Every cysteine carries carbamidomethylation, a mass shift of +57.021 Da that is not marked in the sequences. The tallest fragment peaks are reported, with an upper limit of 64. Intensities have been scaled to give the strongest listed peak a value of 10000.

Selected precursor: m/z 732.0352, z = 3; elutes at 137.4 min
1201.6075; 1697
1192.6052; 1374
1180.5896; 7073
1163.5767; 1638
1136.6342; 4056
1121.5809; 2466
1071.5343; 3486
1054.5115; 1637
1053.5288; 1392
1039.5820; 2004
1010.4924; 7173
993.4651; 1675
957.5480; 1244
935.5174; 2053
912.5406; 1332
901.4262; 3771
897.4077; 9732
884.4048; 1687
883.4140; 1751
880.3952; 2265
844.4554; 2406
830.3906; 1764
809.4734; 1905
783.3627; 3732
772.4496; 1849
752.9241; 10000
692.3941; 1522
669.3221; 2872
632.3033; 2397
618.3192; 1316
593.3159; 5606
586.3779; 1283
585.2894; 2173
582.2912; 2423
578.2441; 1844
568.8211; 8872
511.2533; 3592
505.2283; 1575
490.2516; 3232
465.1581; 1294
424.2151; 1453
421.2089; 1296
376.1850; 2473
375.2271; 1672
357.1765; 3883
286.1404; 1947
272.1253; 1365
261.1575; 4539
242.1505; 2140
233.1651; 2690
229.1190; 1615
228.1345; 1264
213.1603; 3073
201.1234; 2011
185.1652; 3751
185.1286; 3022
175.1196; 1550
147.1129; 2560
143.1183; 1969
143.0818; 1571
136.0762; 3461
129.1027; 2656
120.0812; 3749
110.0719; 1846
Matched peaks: y1 147.1129, y2 261.1575, y3 424.2151, y4 511.2533, y5 582.2912, y6 669.3221, y7 783.3627, y8 897.4077, y9 1010.4924, y11 1180.5896, b2 213.1603, b8 830.3906, b9 901.4262, b11 1071.5343, y1-H2O 129.1027, y9-NH3 993.4651, y11-NH3 1163.5767, b9-H2O 883.4140, b9-NH3 884.4048, b11-H2O 1053.5288, b11-NH3 1054.5115, a2 185.1652, int(AI) 185.1286, int(LN) 228.1345, int(AIG) 242.1505, int(DAIG) 357.1765, Imm-Y 136.0762
Peptide candidates: {"VLTENASDAIGILNNSASYNK": "confident"}
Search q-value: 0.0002
Peptide ends: one end was not made by the enzyme

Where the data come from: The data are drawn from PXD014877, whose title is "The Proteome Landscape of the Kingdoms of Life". Conditions of this sample: organism: Gallus gallus; fraction: high-pH fraction 7. Peptides were produced with trypsin as the protease. The spectra come from Q Exactive, and fragmentation was by HCD.